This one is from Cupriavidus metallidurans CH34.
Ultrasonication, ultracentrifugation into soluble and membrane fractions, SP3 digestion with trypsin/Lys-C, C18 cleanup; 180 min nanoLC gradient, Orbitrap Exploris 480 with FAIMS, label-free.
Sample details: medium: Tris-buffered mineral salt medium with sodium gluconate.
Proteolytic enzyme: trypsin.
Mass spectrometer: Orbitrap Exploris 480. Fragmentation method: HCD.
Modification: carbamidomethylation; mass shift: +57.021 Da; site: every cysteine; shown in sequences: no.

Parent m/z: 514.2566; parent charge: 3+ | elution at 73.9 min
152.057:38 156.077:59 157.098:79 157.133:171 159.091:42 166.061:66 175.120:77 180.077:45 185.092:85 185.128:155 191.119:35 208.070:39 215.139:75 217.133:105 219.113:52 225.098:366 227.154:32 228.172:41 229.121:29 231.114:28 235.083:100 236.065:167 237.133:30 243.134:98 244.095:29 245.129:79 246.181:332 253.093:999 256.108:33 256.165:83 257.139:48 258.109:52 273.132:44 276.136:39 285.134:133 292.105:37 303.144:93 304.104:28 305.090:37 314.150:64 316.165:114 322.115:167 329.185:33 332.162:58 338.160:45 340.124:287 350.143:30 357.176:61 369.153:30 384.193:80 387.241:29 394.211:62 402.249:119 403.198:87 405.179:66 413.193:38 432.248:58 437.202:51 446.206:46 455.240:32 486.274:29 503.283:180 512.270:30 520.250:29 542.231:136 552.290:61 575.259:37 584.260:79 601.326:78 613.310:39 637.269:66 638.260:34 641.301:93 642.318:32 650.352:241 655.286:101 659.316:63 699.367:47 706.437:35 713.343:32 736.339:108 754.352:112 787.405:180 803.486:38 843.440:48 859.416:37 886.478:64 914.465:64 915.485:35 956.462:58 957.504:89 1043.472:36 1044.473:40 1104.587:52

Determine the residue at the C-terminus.
K, lysine.

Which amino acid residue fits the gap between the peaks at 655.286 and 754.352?
A residue mass of 99.068, that of valine (V), matches the observed gap of 99.066.

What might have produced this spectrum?
DHSPFAVHFAGEVK
ID confidence: 99%

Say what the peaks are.
b2 253.093, a2 225.098, y2 246.181, b3 340.124, y6 650.352, y7 787.405, y5 503.283, b3-H2O 322.115, HF internal 285.134, PFA internal 316.165, b7 754.352, b7-H2O 736.339, PF-CO internal 217.133, b6 655.286, b2-H2O 235.083, y9 957.504, SPFA internal 403.198, SP internal 185.092, PF internal 245.129, SP-CO internal 157.098, y11^2+ 601.326, FAGE internal 405.179, b6-H2O 637.269, y8 886.478, SPF-H2O internal 314.150, y7^2+ 394.211, PFAVH internal 552.290, AGEV internal 357.176, SPF internal 332.162, y4 432.248, FA internal 219.113, y10 1104.587, AGE internal 258.109, b8-H2O^2+ 437.202, HF-CO internal 257.139, b8^2+ 446.206, y2-H2O 228.172, FAG internal 276.136, HFAG internal 413.193, FA-CO internal 191.119, FAVH internal 455.240, VH internal 237.133

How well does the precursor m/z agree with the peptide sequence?
Referenced to the computed m/z of 514.2563, the error is +0.6 ppm.